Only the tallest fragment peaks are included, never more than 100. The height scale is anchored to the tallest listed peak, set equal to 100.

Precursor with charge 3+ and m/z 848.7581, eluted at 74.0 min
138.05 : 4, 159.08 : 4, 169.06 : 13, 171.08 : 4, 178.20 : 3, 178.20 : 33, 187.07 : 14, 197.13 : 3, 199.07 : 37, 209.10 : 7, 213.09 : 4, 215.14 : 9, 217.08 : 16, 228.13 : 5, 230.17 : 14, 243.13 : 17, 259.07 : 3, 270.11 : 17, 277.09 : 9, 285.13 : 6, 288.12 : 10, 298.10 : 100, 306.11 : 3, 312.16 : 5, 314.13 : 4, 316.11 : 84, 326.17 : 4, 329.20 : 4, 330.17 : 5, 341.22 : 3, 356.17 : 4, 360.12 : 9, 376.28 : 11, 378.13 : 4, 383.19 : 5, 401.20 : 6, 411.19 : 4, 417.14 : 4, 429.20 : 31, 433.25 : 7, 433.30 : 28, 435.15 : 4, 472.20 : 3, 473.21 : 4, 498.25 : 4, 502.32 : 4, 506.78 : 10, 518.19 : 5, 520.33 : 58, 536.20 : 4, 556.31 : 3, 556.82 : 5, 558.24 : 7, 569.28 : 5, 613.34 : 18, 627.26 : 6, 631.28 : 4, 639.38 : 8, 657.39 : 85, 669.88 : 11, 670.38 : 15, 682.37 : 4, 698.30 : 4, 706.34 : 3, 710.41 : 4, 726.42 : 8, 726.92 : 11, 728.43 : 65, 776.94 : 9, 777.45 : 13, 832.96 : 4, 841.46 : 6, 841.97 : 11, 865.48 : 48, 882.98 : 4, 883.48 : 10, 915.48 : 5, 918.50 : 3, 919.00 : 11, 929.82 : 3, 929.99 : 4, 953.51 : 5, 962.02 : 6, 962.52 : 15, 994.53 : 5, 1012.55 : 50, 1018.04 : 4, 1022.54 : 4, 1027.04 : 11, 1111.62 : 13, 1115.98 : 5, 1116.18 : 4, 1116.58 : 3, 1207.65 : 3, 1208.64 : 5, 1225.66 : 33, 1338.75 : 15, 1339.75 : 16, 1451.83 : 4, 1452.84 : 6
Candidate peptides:
1. [Acetyl]-GSELESAM[Oxidation]ETLINVFHAHSGK[TMT6plex] (confident, 99%)
Formula: C107[13C]4H175N28[15N]O37S
Theoretical neutral mass: 2543.2529 Da
Precursor error: -0.2 ppm
Share of listed intensity explained: 82%
Source protein: Protein S100 (S100a1, Q91V77)
Precursor neutral mass: 2543.252 Da
Fragment assignments: {"376.28": "y1", "433.30": "y2", "520.33": "y3", "657.39": "y4", "329.20": "y4^2", "728.43": "y5", "865.48": "y6", "433.25": "y6^2", "1012.55": "y7", "506.78": "y7^2", "1111.62": "y8", "556.31": "y8^2", "1225.66": "y9", "613.34": "y9^2", "1338.75": "y10", "669.88": "y10^2", "1451.83": "y11", "726.42": "y11^2", "776.94": "y12^2", "841.46": "y13^2", "187.07": "b2", "316.11": "b3", "429.20": "b4", "558.24": "b5", "502.32": "y3-H2O", "639.38": "y4-H2O", "710.41": "y5-H2O", "1207.65": "y9-H2O", "1208.64": "y9-NH3", "832.96": "y13-NH3^2", "169.06": "b2-H2O", "298.10": "b3-H2O", "411.19": "b4-H2O", "627.26": "b6-H2O", "698.30": "b7-H2O", "159.08": "a2", "288.12": "a3", "401.20": "a4", "197.13": "int TL-H2O", "199.07": "int SE-H2O", "209.10": "int HA", "215.14": "int TL", "217.08": "int SE", "228.13": "int IN", "243.13": "int EL", "259.07": "int M[Oxidation]E-H2O", "277.09": "int M[Oxidation]E", "285.13": "int FH", "306.11": "int SAM[Oxidation]", "312.16": "int SEL-H2O", "330.17": "int SEL", "341.22": "int LIN", "356.17": "int FHA", "360.12": "int M[Oxidation]ET-H2O", "378.13": "int M[Oxidation]ET", "435.15": "int ESAM[Oxidation]", "498.25": "int NVFH", "230.17": "intact tag", "670.38": "y10^2 isotope", "726.92": "y11^2 isotope", "777.45": "y12^2 isotope", "841.97": "y13^2 isotope", "1339.75": "y10 isotope", "1452.84": "y11 isotope"}

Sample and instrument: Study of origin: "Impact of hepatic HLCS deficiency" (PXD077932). The sample analysed here came from Mus musculus. Recorded for this sample: run type: fraction series; material: liver; genotype: Hlcs floxed; time: 24 h fasted; tmt mix: eGFP-injected control and iCre-injected Hlcs liver knockout; fraction: 5. Protein digestion was performed with trypsin. Fragmentation: HCD; instrument: Orbitrap Fusion Lumos.